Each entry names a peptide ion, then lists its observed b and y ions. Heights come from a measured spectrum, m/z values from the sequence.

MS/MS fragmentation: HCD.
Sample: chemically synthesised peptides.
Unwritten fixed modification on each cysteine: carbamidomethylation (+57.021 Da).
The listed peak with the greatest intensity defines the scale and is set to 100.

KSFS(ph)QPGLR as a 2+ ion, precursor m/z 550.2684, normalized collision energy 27
175.119:19 [y1]  216.134:20 [b2]  288.203:4 [y2]  345.224:5 [y3]  363.203:11 [b3]  442.277:100 [y4]  570.336:49 [y5]  658.260:8 [b5]  737.334:16 [y6]  812.334:4 [b7]
884.403:14 [y7]  925.418:10 [b8]  971.435:47 [y8]

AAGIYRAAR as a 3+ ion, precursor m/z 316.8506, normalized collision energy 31
143.081:13 [b2]  175.119:29 [y1]  237.151:2 [y4(2+)]  246.156:7 [y2]  317.193:23 [y3]  318.682:11 [y5(2+)]  375.224:8 [y6(2+)]  403.735:100 [y7(2+)]  439.254:67 [y8(2+)]  632.352:5 [b6]
636.358:2 [y5]  703.389:2 [b7]

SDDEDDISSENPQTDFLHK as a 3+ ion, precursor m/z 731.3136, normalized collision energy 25
147.113:6 [y1]  203.066:44 [b2]  284.172:10 [y2]  318.093:29 [b3]  397.256:5 [y3]  447.136:15 [b4]  493.259:54 [y8(2+)]  544.324:7 [y4]  550.280:17 [y9(2+)]  562.163:10 [b5]
614.801:6 [y10(2+)]  658.318:24 [y11(2+)]  659.351:6 [y5]  677.190:21 [b6]  701.833:100 [y12(2+)]  758.376:37 [y13(2+)]  760.399:16 [y6]  790.274:13 [b7]  815.889:47 [y14(2+)]  873.402:74 [y15(2+)]
877.306:5 [b8]  888.457:2 [y7]  937.924:34 [y16(2+)]  985.510:56 [y8]  995.437:94 [y17(2+)]  1052.951:11 [y18(2+)]  1093.380:2 [b10]  1099.553:14 [y9]  1228.596:2 [y10]  1315.628:5 [y11]
1402.660:10 [y12]

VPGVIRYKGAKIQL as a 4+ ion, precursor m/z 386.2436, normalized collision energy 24
132.102:2 [y1]  449.282:6 [y12(3+)]  466.302:3 [b5]  481.633:100 [y13(3+)]  595.374:3 [y10(2+)]  629.398:1 [y6]  644.909:2 [y11(2+)]  673.419:8 [y12(2+)]

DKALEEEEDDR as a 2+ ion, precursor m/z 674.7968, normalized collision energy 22
175.119:20 [y1]  244.129:47 [b2]  290.146:100 [y2]  315.166:28 [b3]  405.173:10 [y3]  428.250:38 [b4]  534.215:11 [y4]  553.236:2 [y9(2+)]  557.293:24 [b5]  617.283:59 [y10(2+)]
663.258:24 [y5]  686.336:11 [b6]  792.301:48 [y6]  815.378:7 [b7]  921.343:68 [y7]  944.421:6 [b8]  1034.427:53 [y8]  1059.448:69 [b9]  1105.464:75 [y9]  1174.475:11 [b10]

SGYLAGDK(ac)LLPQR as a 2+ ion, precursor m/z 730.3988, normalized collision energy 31
175.119:10 [y1]  303.178:4 [y2]  308.124:55 [b3]  400.230:100 [y3]  421.208:10 [b4]  492.245:6 [b5]  513.314:27 [y4]  626.398:16 [y5]  664.294:1 [b7]  796.504:25 [y6]
834.399:5 [b8]  911.531:14 [y7]  947.483:5 [b9]  968.552:95 [y8]  1039.589:89 [y9]  1060.567:1 [b10]  1152.674:19 [y10]

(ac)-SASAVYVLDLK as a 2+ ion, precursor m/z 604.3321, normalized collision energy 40
147.113:53 [y1]  201.087:14 [b2]  260.197:100 [y2]  288.119:29 [b3]  359.156:42 [b4]  375.224:62 [y3]  458.225:23 [b5]  488.308:54 [y4]  587.376:38 [y5]  750.440:63 [y6]
849.508:27 [y7]  920.545:12 [y8]  1007.577:7 [y9]

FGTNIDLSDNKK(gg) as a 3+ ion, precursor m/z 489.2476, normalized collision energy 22
205.097:14 [b2]  252.150:3 [y3(2+)]  261.156:6 [y1]  306.145:5 [b3]  309.664:5 [y4(2+)]  353.180:27 [y5(2+)]  389.251:6 [y2]  409.722:20 [y6(2+)]  420.188:17 [b4]  467.235:12 [y7(2+)]
503.294:20 [y3]  523.777:7 [y8(2+)]  533.272:20 [b5]  580.799:7 [y9(2+)]  618.321:47 [y4]  631.323:28 [y10(2+)]  648.299:89 [b6]  659.833:28 [y11(2+)]  705.353:100 [y5]  761.383:18 [b7]
818.437:21 [y6]  933.464:14 [y7]  963.442:2 [b9]  1046.548:3 [y8]

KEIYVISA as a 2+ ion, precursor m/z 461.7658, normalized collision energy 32
177.087:100 [y2]  258.145:8 [b2]  290.171:4 [y3]  371.229:20 [b3]  417.242:2 [b7(2+)]  534.292:19 [b4]  633.361:80 [b5]  746.445:29 [b6]  833.477:3 [b7]

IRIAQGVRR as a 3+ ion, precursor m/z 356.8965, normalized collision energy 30
175.119:61 [y1]  215.648:2 [y3(2+)]  227.660:3 [b4(2+)]  244.159:6 [y4(2+)]  270.192:29 [b2]  291.690:2 [b5(2+)]  308.188:7 [y5(2+)]  343.706:32 [y6(2+)]  383.277:25 [b3]  400.248:100 [y7(2+)]
447.785:12 [b8(2+)]  454.314:37 [b4]  478.299:2 [y8(2+)]  487.310:8 [y4]  582.372:3 [b5]  615.369:3 [y5]  639.394:12 [b6]  686.406:3 [y6]  738.462:3 [b7]

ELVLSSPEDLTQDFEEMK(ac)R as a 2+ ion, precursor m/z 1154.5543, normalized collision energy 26
175.119:14 [y1]  243.134:31 [b2]  342.202:70 [b3]  345.224:16 [y2]  455.286:27 [b4]  476.265:8 [y3]  542.318:5 [b5]  605.308:9 [y4]  734.350:12 [y5]  840.383:57 [y13(2+)]
881.419:23 [y6]  883.899:33 [y14(2+)]  927.415:8 [y15(2+)]  983.957:21 [y16(2+)]  996.445:26 [y7]  1124.504:30 [y8]  1225.552:51 [y9]  1338.636:16 [y10]  1453.663:8 [y11]  1679.758:100 [y13]
1766.790:32 [y14]  1853.822:30 [y15]

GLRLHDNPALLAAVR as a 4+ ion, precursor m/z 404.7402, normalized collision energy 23
173.116:1 [y3(2+)]  175.119:5 [y1]  208.634:4 [y4(2+)]  265.176:4 [y5(2+)]  274.187:9 [y2]  345.224:33 [y3]  346.696:1 [b6(2+)]  403.717:43 [b7(2+)]  416.262:66 [y4]  452.243:22 [b8(2+)]
487.762:100 [b9(2+)]  529.346:18 [y5]  544.304:58 [b10(2+)]  600.846:9 [b11(2+)]  642.430:4 [y6]  692.384:2 [b6]  806.427:3 [b7]  974.517:1 [b9]